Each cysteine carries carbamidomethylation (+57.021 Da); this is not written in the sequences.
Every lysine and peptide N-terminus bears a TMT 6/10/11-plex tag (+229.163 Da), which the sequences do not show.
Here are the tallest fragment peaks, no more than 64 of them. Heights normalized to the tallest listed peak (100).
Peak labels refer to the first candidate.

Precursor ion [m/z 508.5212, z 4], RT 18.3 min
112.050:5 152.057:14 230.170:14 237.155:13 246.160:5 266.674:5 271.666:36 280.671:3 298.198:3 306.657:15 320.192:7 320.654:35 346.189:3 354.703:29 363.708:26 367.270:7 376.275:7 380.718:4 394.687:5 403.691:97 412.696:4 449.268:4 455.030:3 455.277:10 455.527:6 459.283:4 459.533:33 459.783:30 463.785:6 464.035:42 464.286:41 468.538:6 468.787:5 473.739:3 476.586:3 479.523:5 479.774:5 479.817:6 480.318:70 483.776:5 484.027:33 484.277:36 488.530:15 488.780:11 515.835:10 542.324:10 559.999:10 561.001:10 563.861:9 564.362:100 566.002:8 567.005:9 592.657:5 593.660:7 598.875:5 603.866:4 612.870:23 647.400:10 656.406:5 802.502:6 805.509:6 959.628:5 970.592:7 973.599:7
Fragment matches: 376.275 = y(1) +K, 367.270 = y(2)²⁺ +K, 959.628 = y(4) +PE, 480.318 = y(4)²⁺, 515.835 = y(5)²⁺ +A, 564.362 = y(6)²⁺ +P, 237.155 = b(2)²⁺ +SR, 320.654 = b(3)²⁺ +S[Phospho], 598.875 = y(7)-H3PO4²⁺, 647.400 = y(8)-H3PO4²⁺, 542.324 = b(3)-H3PO4, 271.666 = b(3)-H3PO4²⁺, 320.192 = b(4)-H3PO4²⁺, 403.691 = b(5)-H3PO4²⁺, 484.027 = precursor-H3PO4⁴⁺, 230.170 = tag ion, 484.277 = precursor-H3PO4⁴⁺+i
Rank 1: SRS[Phospho]PS[Phospho]PAPEKK - 98%
Modified residues: phosphorylation on S3 and phosphorylation on S5
Calculated mass: 2030.0571 Da
Precursor mass error: -0.7 ppm
Share of listed intensity explained: 51%
Stretches of unproven order: S1-R2, P4-S5, P8-E9

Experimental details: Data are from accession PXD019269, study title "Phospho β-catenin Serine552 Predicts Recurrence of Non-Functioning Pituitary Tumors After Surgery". Origin (species): Homo sapiens. Phosphoproteomic comparison of non-functioning pituitary neuroendocrine tumours grouped as non-invasive/non-recurrent, invasive and recurrent, aiming to find phosphorylation markers of recurrence after surgery. Tumour lysates were pooled per subgroup, TMT 4-plex labelled, combined, fractionated into 12 fractions and each fraction run in duplicate. Conditions of this sample: material: pituitary tumour tissue; clinical group: non-functioning pituitary tumour; extract: TiO2 phosphopeptide enrichment; tmt channels: non-invasive/non-recurrent (126), invasive (127, 129), recurrent (130); fraction: bRPLC fraction 11. Proteolytic enzyme: trypsin. Tandem mass spectra were obtained on LTQ Orbitrap by means of HCD fragmentation.